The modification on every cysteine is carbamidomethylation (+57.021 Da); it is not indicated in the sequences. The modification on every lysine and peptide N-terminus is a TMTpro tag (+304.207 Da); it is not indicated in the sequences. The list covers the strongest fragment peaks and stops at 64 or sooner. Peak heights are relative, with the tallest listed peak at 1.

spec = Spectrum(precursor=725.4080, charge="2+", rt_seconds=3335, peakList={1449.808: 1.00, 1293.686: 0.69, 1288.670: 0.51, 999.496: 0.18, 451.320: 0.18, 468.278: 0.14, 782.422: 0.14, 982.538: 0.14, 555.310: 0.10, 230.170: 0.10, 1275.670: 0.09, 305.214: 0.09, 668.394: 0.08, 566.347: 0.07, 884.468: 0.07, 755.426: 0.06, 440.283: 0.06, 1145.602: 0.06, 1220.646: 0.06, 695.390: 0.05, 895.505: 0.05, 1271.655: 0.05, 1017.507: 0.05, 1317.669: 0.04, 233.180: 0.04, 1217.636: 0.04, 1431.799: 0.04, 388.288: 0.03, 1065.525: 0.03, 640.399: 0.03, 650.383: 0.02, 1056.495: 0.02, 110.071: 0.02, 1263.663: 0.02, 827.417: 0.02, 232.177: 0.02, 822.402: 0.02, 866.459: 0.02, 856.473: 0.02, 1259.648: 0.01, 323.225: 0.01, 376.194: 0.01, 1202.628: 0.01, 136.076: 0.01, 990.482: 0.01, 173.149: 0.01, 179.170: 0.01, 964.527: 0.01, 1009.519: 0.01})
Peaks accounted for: imm Y 136.076 | tag ion 305.214 | a1 440.283 | y1 451.320 | b1 468.278 | b2 555.310 | y2 566.347 | a3 640.399 | b3-18 650.383 | b3 668.394 | y3 695.390 | b4 755.426 | y4 782.422 | a5 856.473 | b5-18 866.459 | b5 884.468 | y5 895.505 | y6-18 964.527 | y6 982.538 | b6 999.496 | prec 1449.808
Likeliest peptide: YSLSEDK
Confidence: confident
Formula: C52[13C]14H106N10[15N]4O21; Calculated mass: 1448.8008 Da; Mass error: +0.4 ppm; Explained intensity: 55%; Cleavages seen: 6 of 6; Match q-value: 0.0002; Observed mass: 1448.801 Da; Residues the ladder does not order: none

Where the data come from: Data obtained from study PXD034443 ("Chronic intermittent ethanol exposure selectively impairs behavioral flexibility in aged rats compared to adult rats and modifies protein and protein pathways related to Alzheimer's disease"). Origin (species): Rattus norvegicus. Experimental condition: material: hippocampus; time: young adult (8 weeks old at start); tmt mix: ethanol gavage and water gavage rats; fraction: 1. Cleavage enzyme: trypsin. These spectra were measured on Q Exactive HF.